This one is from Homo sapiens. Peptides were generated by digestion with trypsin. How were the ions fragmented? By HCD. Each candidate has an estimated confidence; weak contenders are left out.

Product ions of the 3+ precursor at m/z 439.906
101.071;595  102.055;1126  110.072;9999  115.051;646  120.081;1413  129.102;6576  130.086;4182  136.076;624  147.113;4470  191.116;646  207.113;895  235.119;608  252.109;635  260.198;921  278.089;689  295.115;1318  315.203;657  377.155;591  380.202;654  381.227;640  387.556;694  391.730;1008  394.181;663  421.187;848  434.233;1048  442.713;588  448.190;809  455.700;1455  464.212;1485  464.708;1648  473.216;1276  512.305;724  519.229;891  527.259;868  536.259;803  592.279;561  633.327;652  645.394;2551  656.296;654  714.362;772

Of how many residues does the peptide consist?
A total of 12 residues.

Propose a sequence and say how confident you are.
(+43.01)-NHVAAHGQSLLK - secure, 99%

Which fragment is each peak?
147.113  y1
260.198  y2
645.394  y6
391.730  y7^2
512.305  y10^2
387.556  y11^3
295.115  b2
394.181  b3
536.259  b5
473.216  b9^2
129.102  y1-H2O
130.086  y1-NH3
278.089  b2-NH3
377.155  b3-NH3
448.190  b4-NH3
519.229  b5-NH3
656.296  b6-NH3
421.187  b8-NH3^2
464.212  b9-H2O^2
464.708  b9-NH3^2
434.233  precursor-NH3^3
101.071  Q immonium
110.072  H immonium